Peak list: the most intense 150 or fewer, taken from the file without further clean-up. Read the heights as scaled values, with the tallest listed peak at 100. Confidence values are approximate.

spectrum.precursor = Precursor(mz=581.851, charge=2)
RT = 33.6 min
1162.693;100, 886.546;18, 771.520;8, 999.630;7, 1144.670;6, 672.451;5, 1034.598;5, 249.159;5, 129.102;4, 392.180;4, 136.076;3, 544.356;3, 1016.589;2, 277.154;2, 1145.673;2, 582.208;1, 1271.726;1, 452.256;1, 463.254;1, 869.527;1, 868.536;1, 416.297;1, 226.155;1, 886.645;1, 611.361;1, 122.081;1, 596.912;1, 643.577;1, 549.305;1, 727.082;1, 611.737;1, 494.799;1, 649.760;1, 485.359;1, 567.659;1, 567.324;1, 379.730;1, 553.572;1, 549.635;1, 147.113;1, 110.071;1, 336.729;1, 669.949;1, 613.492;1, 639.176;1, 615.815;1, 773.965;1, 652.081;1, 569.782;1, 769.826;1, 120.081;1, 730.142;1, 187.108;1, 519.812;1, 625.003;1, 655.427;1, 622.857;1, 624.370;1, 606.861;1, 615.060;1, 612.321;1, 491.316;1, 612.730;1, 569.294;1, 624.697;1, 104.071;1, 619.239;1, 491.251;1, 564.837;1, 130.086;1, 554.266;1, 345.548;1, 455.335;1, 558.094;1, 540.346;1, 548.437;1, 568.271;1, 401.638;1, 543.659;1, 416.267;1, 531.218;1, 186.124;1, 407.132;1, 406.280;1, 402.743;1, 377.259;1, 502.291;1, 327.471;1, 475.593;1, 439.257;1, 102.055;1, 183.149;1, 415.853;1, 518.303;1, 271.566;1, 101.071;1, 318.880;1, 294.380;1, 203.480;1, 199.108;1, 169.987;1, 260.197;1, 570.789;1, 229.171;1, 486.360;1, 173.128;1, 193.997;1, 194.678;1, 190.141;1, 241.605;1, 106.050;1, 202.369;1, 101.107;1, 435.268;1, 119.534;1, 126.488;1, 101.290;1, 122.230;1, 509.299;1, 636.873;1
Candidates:
- YLDVKQRLK [99%]
Modified residues: none | Formula: C53H91N15O14 | Monoisotopic mass: 1161.6870 Da | Explained intensity: 82% | Bond coverage: 8 of 8 | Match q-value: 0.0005 | From protein: ATP-binding cassette sub-family E member 1 (ABCE1, P61221) | Residues whose order the peaks leave open: none
Peak identities:
147.113	y1
260.197	y2
416.297	y3
544.356	y4
672.451	y5
336.729	y5²⁺
771.520	y6
886.546	y7
999.630	y8
277.154	b2
392.180	b3
491.251	b4
452.256	b7²⁺
1016.589	b8
129.102	y1-H2O
130.086	y1-NH3
655.427	y5-NH3
868.536	y7-H2O
869.527	y7-NH3
435.268	y7-NH3²⁺
491.316	y8-H2O²⁺
249.159	a2
463.254	a4
1162.693	p
101.071	Imm-Q
101.107	Imm-K
136.076	Imm-Y

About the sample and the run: The sample derives from Homo sapiens. No digest: the peptides were measured without adding a protease. The spectra were recorded on Orbitrap Fusion Lumos.